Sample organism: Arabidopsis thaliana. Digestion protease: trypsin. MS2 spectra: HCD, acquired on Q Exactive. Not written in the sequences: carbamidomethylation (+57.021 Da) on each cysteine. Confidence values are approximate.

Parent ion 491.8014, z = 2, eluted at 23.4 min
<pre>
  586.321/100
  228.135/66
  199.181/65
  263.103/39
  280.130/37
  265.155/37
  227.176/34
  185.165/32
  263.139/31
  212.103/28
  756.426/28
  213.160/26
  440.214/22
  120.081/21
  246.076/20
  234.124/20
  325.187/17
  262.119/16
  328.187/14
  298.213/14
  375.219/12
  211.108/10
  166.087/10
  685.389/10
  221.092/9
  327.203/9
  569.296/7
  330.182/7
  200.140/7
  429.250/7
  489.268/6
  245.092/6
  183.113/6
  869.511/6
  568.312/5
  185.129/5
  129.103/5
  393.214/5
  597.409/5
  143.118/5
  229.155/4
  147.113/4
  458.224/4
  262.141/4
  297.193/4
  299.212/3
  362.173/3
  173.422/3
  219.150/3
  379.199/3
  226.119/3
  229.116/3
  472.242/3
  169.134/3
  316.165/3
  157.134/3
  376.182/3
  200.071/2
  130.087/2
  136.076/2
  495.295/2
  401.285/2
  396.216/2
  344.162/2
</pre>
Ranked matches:
- LLAVPNIDK [99%]
Modified residues: none
Precursor error: +2.4 ppm
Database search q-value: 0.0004
Observed mass: 981.588 Da
Order taken from the database: N6-I7
Annotation:
mz,ion
129.103,y1-H2O+
130.087,y1-NH3+
147.113,y1+
199.181,a2+
227.176,b2+
262.141,y2+
298.213,b3+
325.187,internal PNI
440.214,internal PNID
472.242,y4-NH3+
489.268,y4+
568.312,y5-H2O+
569.296,y5-NH3+
586.321,y5+
685.389,y6+
756.426,y7+
869.511,y8+